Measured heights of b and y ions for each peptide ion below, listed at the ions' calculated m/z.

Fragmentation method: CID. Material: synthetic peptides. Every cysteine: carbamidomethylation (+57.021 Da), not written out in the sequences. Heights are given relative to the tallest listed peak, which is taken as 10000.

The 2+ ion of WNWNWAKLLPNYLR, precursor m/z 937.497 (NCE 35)
• 301.1295/400 [b2]
• 451.2664/300 [y3]
• 487.2088/500 [b3]
• 544.3348/100 [y9^2]
• 550.2772/200 [b8^2]
• 565.3093/400 [y4]
• 601.2518/600 [b4]
• 637.3744/400 [y10^2]
• 655.3456/200 [b10^2]
• 662.3621/10000 [y5]
• 694.3959/600 [y11^2]
• 712.3671/100 [b11^2]
• 775.4461/5801 [y6]
• 787.3311/3799 [b5]
• 793.8988/400 [b12^2]
• 844.4570/1400 [y13^2]
• 850.4408/400 [b13^2]
• 858.3682/800 [b6]
• 888.5302/6099 [y7]
• 986.4631/500 [b7]
• 1016.6251/3301 [y8]
• 1087.6622/3999 [y9]
• 1099.5472/2600 [b8]
• 1212.6312/3501 [b9]
• 1273.7416/1500 [y10]
• 1387.7844/900 [y11]
• 1423.7269/200 [b11]
• 1573.8638/300 [y12]
• 1586.7903/100 [b12]
• 1699.8744/300 [b13]

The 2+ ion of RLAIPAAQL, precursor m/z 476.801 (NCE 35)
• 260.1605/1200 [y2]
• 276.1868/200 [b5^2]
• 311.7054/400 [b6^2]
• 331.1976/400 [y3]
• 341.2296/300 [b3]
• 347.2239/7598 [b7^2]
• 402.2347/300 [y4]
• 411.2532/10000 [b8^2]
• 454.3136/10000 [b4]
• 499.2875/6099 [y5]
• 612.3715/200 [y6]
• 622.4035/2600 [b6]
• 693.4406/3000 [b7]
• 821.4992/1700 [b8]

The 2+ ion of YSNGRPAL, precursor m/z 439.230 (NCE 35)
• 132.1019/200 [y1]
• 203.1390/100 [y2]
• 251.1026/3899 [b2]
• 300.1918/1500 [y3]
• 314.1823/600 [y6^2]
• 338.1641/500 [b6^2]
• 357.6983/500 [y7^2]
• 365.1456/1400 [b3]
• 373.6826/4900 [b7^2]
• 422.1670/3000 [b4]
• 456.2929/400 [y4]
• 513.3143/2500 [y5]
• 578.2681/1700 [b5]
• 627.3573/10000 [y6]
• 675.3209/100 [b6]
• 714.3893/2400 [y7]
• 746.3580/1200 [b7]